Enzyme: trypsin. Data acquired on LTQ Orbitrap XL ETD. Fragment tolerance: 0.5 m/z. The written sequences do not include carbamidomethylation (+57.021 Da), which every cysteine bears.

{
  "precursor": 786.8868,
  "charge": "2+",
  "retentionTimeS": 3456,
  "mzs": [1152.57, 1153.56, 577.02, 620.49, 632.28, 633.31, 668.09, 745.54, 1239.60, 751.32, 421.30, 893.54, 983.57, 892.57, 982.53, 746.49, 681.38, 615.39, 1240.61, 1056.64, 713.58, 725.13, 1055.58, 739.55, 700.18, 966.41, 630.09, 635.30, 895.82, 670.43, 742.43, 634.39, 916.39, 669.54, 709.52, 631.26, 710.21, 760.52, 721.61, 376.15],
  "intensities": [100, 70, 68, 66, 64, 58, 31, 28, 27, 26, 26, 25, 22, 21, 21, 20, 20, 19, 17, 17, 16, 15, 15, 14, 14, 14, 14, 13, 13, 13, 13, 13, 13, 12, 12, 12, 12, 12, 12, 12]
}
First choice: GYLSPYFINNQEK (firm, 99%)
Modified residues: none | Theoretical neutral mass: 1571.7620 Da | Mass error: -1.9 ppm | Intensity explained: 57% | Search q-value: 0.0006 | Measured neutral mass: 1571.759 Da | Order not fixed by the main ion series: G1-L3, P5-Y6, N9-K13
Assignments: 421.30 -> b4, 577.02 -> y9²⁺, 615.39 -> y5-NH3, 620.49 -> y10²⁺, 632.28 -> y5, 668.09 -> y11-H2O²⁺, 681.38 -> b6, 745.54 -> y6, 892.57 -> y7, 1055.58 -> y8 or b9, 1152.57 -> y9, 1153.56 -> y9 M+1, 1239.60 -> y10, 1240.61 -> y10 M+1